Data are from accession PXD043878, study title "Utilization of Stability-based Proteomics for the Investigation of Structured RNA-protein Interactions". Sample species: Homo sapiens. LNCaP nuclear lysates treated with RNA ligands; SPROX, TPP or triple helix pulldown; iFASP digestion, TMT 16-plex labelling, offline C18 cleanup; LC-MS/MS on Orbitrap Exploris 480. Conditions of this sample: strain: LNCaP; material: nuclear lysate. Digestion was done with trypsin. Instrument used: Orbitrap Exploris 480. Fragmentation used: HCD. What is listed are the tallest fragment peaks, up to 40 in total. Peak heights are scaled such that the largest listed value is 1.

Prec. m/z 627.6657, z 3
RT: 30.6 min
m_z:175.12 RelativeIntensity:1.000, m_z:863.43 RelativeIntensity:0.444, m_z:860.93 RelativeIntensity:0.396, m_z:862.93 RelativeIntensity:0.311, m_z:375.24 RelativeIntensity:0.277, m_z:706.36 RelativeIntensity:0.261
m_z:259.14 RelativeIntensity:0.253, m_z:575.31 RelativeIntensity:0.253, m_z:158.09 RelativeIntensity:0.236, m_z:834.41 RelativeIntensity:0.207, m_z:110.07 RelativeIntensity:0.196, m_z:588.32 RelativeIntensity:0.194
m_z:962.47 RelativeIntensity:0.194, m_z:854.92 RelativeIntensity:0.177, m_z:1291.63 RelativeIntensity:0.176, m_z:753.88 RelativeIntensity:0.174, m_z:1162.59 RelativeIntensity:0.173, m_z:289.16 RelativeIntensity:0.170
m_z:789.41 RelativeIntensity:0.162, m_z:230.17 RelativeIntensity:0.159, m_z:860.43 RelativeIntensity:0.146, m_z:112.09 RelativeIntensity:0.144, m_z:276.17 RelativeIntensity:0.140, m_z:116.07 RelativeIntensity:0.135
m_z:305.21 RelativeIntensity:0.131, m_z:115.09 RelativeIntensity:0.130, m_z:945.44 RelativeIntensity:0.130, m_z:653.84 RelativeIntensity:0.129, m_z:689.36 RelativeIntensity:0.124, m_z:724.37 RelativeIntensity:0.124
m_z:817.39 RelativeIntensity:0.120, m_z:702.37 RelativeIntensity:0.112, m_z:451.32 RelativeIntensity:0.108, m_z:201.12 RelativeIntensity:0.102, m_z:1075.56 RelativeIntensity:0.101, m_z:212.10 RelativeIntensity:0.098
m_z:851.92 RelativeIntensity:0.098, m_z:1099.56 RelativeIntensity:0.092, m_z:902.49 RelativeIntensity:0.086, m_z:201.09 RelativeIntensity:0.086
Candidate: [+304.2071]-ERESLQQMAEVTR
Estimated confidence: high
Modifications: a TMTpro tag on the N-terminus
Molecular formula: C71[13C]7H134N22[15N]2O27S
Calculated monoisotopic mass: 1879.9747 Da
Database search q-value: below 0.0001
Protein: Glucosidase 2 subunit beta (PRKCSH, P14314)
Stretches of unproven order: none
Assignments:
- 175.12: y1
- 375.24: y3
- 706.36: y6
- 259.14: y2-NH3
- 575.31: y5
- 158.09: y1-NH3
- 834.41: y7
- 588.32: b7^2
- 962.47: y8
- 1291.63: y11
- 753.88: b10^2
- 1162.59: y10
- 789.41: b4-NH3
- 112.09: imm. R-NH3
- 276.17: y2
- 305.21: intact tag
- 945.44: y8-NH3
- 653.84: b8^2
- 689.36: b9^2
- 724.37: y12^2
- 817.39: y7-NH3
- 702.37: b3-NH3
- 201.12: int SL
- 1075.56: y9
- 902.49: b5-NH3
- 201.09: int AE